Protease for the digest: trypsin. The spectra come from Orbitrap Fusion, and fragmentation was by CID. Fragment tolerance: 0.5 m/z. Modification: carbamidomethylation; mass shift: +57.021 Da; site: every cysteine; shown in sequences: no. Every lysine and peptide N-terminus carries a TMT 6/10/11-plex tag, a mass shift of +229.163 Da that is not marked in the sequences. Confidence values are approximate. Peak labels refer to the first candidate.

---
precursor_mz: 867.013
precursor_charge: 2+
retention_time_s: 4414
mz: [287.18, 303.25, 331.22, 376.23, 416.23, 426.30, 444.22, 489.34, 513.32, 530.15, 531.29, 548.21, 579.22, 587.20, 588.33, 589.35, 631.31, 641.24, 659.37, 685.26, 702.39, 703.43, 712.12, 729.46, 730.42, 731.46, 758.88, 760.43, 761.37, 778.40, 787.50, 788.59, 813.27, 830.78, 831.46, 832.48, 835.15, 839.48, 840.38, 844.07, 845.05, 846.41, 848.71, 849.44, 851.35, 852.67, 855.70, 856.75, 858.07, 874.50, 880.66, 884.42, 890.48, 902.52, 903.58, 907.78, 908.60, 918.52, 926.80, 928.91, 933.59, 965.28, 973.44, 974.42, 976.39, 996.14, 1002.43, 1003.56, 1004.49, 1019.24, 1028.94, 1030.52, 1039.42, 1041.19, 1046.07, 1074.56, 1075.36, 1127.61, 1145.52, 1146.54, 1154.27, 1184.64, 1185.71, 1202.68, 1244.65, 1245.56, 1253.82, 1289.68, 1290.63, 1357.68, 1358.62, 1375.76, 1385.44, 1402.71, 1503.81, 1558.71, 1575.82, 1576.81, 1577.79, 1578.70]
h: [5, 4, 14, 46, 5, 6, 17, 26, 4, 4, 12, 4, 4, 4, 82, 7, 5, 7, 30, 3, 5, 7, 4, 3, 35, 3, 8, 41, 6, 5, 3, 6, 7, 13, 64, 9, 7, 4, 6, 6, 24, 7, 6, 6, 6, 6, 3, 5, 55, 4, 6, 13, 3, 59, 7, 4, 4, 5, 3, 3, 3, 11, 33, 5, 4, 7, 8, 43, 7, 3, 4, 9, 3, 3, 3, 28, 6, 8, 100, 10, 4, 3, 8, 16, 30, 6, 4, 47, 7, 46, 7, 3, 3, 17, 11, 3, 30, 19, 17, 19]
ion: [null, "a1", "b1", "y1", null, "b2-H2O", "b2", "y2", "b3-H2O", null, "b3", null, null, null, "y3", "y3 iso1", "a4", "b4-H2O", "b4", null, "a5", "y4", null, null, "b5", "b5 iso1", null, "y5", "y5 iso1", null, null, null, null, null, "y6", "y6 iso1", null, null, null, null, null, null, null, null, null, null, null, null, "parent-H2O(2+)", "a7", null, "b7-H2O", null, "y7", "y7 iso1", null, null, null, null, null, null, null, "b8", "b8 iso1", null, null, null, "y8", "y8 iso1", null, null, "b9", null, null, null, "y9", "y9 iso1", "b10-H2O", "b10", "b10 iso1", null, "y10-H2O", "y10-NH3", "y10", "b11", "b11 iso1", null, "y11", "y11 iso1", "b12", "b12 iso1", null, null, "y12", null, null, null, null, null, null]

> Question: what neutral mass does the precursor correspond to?
1732.011 Da, obtained as 2 × (m/z − 1.00728).

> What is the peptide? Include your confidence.
* TISQATAAGDVIK	almost certain, 99%